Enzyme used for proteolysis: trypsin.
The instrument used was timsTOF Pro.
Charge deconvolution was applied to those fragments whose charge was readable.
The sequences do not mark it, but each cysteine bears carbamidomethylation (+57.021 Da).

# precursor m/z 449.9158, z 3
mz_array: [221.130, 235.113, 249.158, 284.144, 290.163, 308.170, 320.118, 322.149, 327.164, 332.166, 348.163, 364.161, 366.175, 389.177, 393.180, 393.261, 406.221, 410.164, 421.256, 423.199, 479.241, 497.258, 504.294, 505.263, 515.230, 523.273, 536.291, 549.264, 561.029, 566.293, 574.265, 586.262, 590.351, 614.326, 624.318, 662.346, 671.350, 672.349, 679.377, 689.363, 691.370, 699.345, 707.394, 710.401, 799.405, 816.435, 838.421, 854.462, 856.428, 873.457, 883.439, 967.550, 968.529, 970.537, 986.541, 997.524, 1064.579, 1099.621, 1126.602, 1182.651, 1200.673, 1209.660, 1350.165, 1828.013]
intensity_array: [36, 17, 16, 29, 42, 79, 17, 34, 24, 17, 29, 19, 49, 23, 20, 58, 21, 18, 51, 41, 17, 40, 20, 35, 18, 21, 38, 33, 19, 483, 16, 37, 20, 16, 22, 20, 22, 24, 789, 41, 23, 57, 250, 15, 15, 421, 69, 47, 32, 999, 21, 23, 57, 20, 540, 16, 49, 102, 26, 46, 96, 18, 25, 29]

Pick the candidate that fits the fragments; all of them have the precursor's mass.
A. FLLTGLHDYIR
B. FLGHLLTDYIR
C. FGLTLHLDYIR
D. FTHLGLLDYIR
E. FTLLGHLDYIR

FTLLGHLDYIR, labeled E. b and y ions matched in the spectrum: 4 for A, 2 for B, 4 for C, 4 for D and 7 for E.

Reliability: secure, 99%
Annotated peaks:
y4	566.293
y5	679.377
y6	816.435
y7	873.457
y8	986.541
y9	1099.621
y10	1200.673
y4-NH3	549.264
y5-NH3	662.346
y6-NH3	799.405
y7-NH3	856.428
y8-H2O	968.529
y10-H2O	1182.651
a2	221.130
LGH internal	308.170
HLD internal	366.175
LLGH internal	421.256
GHLD internal	423.199
LDYI internal	505.263